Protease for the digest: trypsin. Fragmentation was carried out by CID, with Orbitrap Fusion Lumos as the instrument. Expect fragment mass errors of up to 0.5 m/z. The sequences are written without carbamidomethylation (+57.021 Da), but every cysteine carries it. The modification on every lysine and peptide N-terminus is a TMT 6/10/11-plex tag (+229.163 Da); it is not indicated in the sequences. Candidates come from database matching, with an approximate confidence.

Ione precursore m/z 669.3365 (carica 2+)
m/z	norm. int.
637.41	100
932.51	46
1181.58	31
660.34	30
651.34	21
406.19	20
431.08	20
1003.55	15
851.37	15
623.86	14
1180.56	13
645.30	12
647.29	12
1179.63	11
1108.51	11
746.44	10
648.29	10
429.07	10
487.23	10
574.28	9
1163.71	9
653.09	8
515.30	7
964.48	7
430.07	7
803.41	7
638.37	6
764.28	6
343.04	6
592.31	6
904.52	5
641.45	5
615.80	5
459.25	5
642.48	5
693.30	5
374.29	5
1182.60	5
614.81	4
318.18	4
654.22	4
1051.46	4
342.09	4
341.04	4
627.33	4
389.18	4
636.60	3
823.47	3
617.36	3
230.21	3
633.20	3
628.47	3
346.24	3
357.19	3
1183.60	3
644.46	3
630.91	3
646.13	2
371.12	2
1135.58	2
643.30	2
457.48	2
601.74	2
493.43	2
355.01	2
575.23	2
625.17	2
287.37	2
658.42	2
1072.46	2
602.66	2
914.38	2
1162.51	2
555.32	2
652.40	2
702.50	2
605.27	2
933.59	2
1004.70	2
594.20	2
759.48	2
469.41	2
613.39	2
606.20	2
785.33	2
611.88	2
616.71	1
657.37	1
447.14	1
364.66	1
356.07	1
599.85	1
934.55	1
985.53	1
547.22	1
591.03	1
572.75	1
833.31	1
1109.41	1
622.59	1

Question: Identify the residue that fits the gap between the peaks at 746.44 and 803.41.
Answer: For a gap of 56.97, the match is glycine (G), with residue mass 57.02.

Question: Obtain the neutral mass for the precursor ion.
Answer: That works out to 1336.658 Da: (m/z − 1.00728) × 2.

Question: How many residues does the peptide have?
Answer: Residues: 11.

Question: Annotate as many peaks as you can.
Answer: 406.19 is y3 +ACR; 592.31 is y5 +GE; 693.30 is y6 +T; 764.28 is y7 +A; 851.37 is y8 +S; 964.48 is y9 +L; 1051.46 is y10 +S; 374.29 is b2 +GS; 487.23 is b3 +L; 645.30 is b5 +SA; 746.44 is b6 +T; 803.41 is b7 +G; 932.51 is b8 +E; 1003.55 is b9 +A; 1163.71 is b10 +C; 318.18 is y2-NH3; 389.18 is y3-NH3; 627.33 is b5-H2O; 346.24 is a2; 459.25 is a3; 617.36 is a5; 904.52 is a8; 1135.58 is a10; 574.28 is b4 or y5-H2O; 660.34 is prec-H2O++; 646.13 is b5 isotope; 933.59 is b8 isotope; 1004.70 is b9 isotope

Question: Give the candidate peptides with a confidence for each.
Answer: GSLSATGEACR - 99%

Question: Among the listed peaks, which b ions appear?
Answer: b2, b3, b5, b6, b7, b8, b9 and b10.

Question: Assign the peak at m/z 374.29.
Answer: The peak at m/z 374.29 belongs to b2, i.e. the first 2 residues (GS), charge 1+.

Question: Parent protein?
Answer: Heparan sulfate proteoglycan 2 (Hspg2, F1LTJ5), residues 899 to 909.

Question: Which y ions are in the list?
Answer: y3, y5, y6, y7, y8, y9 and y10.